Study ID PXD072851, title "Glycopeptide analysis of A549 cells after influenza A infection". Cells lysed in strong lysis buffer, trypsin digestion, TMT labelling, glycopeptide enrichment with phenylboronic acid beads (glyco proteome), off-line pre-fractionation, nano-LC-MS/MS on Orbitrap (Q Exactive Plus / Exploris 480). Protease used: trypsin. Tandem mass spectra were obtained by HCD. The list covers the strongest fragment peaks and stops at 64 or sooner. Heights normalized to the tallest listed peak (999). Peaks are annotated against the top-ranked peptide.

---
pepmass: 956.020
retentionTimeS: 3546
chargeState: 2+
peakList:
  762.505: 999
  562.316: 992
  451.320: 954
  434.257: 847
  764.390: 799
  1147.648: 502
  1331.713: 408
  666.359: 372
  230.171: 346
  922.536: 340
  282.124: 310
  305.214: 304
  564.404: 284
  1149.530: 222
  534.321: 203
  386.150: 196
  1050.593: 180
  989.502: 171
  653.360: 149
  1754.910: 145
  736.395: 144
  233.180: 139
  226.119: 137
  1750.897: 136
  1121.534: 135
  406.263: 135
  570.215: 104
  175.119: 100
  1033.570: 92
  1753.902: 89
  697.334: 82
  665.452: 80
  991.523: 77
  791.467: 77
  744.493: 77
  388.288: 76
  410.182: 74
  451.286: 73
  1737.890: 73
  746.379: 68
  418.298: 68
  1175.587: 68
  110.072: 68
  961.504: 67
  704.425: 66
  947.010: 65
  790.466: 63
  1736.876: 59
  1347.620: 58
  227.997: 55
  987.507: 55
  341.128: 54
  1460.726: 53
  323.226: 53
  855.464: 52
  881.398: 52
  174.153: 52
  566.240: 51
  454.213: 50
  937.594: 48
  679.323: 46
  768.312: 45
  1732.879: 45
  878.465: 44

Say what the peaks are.
451.320 [y(1)+] | 564.404 [y(2)+] | 665.452 [y(3)+] | 762.505 [y(4)+] | 922.536 [y(5)+] | 1050.593 [y(6)+] | 1147.648 [y(7)+] | 434.257 [b(1)+] | 562.316 [b(2)+] | 764.390 [b(3)+] | 989.502 [b(5)+] | 1149.530 [b(6)+] | 1460.726 [b(9)+] | 744.493 [y(4)-H2O+] | 1033.570 [y(6)-NH3+] | 1331.713 [y(8)-H2O+] | 666.359 [y(8)-H2O++] | 746.379 [b(3)-H2O+] | 406.263 [a(1)+] | 534.321 [a(2)+] | 736.395 [a(3)+] | 961.504 [a(5)+] | 1121.534 [a(6)+] | 947.010 [parent-H2O++] | 226.119 [internal PQ] | 386.150 [internal PQC[+57.0215]] | 697.334 [internal PQC[+57.0215]PTI] | 305.214 [cleaved tag]

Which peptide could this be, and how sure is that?
- [+304.2071]-EQW[+15.9949]PQC[+57.0215]PTIK[+304.2071] 90%

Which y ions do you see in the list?
y1, y2, y3, y4, y5, y6 and y7.

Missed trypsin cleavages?
No, none.

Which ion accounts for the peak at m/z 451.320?
Ion y(1)+ is the peak at m/z 451.320: the last residue (K), charge 1+.

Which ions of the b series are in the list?
b1, b2, b3, b5, b6 and b9.